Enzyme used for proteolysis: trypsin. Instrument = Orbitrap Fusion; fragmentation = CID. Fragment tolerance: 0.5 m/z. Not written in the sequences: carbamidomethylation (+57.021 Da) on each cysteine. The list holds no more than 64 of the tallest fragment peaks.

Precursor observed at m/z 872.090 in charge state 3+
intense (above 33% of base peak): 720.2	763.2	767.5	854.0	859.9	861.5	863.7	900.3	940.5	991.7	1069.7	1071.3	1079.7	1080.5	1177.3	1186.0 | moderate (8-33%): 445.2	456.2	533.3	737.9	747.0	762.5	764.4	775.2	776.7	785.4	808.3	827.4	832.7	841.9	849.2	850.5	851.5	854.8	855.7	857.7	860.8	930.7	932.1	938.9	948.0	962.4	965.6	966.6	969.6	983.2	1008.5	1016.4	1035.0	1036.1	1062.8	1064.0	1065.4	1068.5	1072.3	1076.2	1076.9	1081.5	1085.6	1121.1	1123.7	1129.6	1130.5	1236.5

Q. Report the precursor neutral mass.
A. In daltons, 2613.248, from (m/z − 1.00728) × 3.

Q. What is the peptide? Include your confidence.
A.
1) DQLVTQLHWQENGPTFSSTPYR(+10) 0.99

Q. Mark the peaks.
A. 445.2: y3, 720.2: y6, 1065.4: y9, 533.3: y9^2, 1236.5: y11, 965.6: y16^2, 1080.5: y18^2, 1129.6: y19^2, 1186.0: y20^2, 456.2: b4, 747.0: b12^2, 948.0: b16^2, 991.7: b17^2, 1035.0: b18^2, 1085.6: b19^2

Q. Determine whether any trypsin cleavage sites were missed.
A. No missed sites.

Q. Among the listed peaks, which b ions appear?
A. b4, b12, b16, b17, b18 and b19.